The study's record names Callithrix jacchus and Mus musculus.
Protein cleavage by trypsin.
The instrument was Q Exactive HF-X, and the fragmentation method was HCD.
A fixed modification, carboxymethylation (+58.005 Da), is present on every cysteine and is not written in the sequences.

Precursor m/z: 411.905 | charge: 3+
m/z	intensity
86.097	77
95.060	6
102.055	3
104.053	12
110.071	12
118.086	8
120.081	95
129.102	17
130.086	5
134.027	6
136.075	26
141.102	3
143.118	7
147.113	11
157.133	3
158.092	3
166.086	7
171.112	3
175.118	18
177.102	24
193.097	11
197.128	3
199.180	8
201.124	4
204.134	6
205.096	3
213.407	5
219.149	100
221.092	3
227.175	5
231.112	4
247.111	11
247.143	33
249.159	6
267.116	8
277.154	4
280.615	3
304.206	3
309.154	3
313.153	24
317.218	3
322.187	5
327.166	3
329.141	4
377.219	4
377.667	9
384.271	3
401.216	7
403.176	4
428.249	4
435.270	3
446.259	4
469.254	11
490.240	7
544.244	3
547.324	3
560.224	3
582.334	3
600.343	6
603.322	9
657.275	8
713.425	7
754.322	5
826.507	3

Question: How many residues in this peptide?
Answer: 10 amino acid residues.

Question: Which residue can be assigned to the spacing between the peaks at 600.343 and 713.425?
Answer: They sit 113.082 apart, and that matches leucine or isoleucine (L/I) (residue mass 113.084).

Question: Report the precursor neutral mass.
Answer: In daltons, 1232.693, from (m/z − 1.00728) × 3.

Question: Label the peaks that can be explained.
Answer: 175.118 y1, 401.216 y3, 600.343 y5, 713.425 y6, 826.507 y7, 158.092 y1-NH3, 582.334 y5-H2O, 267.116 a2, 86.097 imm L/I, 102.055 imm E, 104.053 imm M, 136.075 imm Y

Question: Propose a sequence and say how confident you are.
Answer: MYIIIAKPER
Posterior probability: 0.99

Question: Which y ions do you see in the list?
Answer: y1, y3, y5, y6 and y7.